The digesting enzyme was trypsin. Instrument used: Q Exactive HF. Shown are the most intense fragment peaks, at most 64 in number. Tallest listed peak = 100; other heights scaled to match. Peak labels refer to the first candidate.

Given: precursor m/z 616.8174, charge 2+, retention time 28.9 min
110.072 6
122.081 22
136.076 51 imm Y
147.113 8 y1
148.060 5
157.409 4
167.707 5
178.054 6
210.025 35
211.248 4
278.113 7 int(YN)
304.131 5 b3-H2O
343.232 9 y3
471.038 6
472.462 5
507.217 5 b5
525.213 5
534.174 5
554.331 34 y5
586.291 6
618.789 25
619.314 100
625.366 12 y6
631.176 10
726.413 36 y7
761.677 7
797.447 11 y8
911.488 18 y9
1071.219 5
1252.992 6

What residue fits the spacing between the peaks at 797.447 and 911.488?
The difference is 114.041, which corresponds to asparagine (N), residue mass 114.043.

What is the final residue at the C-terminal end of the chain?
Lysine, K.

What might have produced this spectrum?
{"GTYNATAPNPVK": "99%"}

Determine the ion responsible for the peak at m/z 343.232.
mz=343.232; ion=y3; description=the last 3 residues (PVK), charge 1+

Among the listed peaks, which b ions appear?
b5.

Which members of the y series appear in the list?
y1, y3, y5, y6, y7, y8 and y9.

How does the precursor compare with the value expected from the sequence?
The calculated m/z comes out at 616.8171, for an error of +0.4 ppm.